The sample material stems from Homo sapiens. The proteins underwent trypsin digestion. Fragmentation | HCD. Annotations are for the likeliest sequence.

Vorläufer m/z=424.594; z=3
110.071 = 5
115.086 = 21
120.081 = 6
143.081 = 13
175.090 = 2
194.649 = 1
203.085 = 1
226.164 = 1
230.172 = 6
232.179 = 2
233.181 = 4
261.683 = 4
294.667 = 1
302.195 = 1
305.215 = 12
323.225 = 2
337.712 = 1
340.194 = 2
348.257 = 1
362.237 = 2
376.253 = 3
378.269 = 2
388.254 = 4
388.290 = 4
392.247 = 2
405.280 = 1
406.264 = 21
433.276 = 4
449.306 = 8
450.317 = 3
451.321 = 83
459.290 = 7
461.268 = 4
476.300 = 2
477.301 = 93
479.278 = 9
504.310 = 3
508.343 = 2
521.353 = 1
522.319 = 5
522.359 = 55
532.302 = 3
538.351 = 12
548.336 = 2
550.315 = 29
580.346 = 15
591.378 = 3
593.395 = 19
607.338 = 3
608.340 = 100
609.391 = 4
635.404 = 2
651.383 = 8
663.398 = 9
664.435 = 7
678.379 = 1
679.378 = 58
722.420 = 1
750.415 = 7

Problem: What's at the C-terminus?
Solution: Residue: lysine (K).

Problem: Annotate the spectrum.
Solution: 451.321 y1 +K[TMTpro], 226.164 y1++, 522.359 y2 +A, 261.683 y2++, 593.395 y3 +A, 664.435 y4 +A, 406.264 b1 +[TMTpro]-T, 477.301 b2 +A, 608.340 b3 +M, 679.378 b4 +A, 750.415 b5 +A, 459.290 b2-H2O, 378.269 a1, 449.306 a2, 580.346 a3, 651.383 a4, 722.420 a5, 115.086 int(AA-CO), 143.081 int(AA), 175.090 int(AM-CO), 203.085 int(AM), 305.215 cleaved tag

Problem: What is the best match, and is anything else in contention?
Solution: [TMTpro]-TAMAAAK[TMTpro] 99%

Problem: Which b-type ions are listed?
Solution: b1, b2, b3, b4 and b5.

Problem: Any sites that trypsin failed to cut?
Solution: None were missed.